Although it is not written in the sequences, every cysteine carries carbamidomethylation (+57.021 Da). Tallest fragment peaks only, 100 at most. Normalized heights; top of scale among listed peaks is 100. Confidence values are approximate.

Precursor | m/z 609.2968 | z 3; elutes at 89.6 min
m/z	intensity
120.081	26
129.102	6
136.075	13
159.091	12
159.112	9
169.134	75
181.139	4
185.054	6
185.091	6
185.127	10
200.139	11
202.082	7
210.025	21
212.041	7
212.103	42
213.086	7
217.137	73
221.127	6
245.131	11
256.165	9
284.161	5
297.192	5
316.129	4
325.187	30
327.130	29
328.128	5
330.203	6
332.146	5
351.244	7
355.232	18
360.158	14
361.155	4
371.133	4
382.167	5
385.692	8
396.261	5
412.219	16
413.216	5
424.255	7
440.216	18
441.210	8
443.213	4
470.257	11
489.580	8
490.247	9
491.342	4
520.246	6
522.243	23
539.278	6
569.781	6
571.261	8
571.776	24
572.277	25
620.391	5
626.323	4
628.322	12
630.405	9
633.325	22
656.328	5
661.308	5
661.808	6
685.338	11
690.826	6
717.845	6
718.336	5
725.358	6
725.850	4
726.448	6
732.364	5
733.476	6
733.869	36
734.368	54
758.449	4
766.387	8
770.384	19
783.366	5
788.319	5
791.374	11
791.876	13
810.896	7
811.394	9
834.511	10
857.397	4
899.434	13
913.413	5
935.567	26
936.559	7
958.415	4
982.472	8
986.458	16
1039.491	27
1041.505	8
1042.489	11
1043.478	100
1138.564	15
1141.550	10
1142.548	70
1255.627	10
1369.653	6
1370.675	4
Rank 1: IMDPNIVGSEHYDVAR(+10.01) (almost certain, 99%)
Molecular formula: C72[13C]6H122N18[15N]4O26S | Monoisotopic mass: 1824.8704 Da | Precursor error: -1.0 ppm | Explained intensity: 62% | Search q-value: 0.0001 | Species: Homo sapiens | Observed mass: 1824.869 Da
Labelled peaks: 1043.478 = y9; 217.137 = a2; 1142.548 = y10; 734.368 = y13++ 13C; 212.103 = PN internal; 733.869 = y13++; 325.187 = PNI internal; 327.130 = DPN internal; 1039.491 = b10-NH3; 572.277 = y10++ 13C; 571.776 = y10++; 522.243 = y9++; 633.325 = y5; 770.384 = y6; 440.216 = DPNI internal; 355.232 = y3; 986.458 = y8; 360.158 = b3; 791.876 = y14++ 13C; 899.434 = y7; 136.075 = imm(Y); 628.322 = y11++; 245.131 = b2; 470.257 = y4; 791.374 = y14++; 685.338 = y12++; 185.127 = y1; 1255.627 = y11; 256.165 = y2; 571.261 = b5; 766.387 = b7-NH3; 441.210 = y7-H2O++; 385.692 = y6++; 489.580 = y13+++; 424.255 = PNIV internal; 213.086 = DP internal; 1369.653 = y12; 185.091 = DP-CO internal; 725.358 = y13-NH3++

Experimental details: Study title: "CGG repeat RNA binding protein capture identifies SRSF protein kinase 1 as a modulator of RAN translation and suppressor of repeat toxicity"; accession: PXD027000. Origin (species): Homo sapiens. The sample: strain: HEK293T; material: cells; extract: FLAG pull-down of PP7-tagged RNA. The proteins had been digested by trypsin. Measured on Orbitrap Fusion (HCD).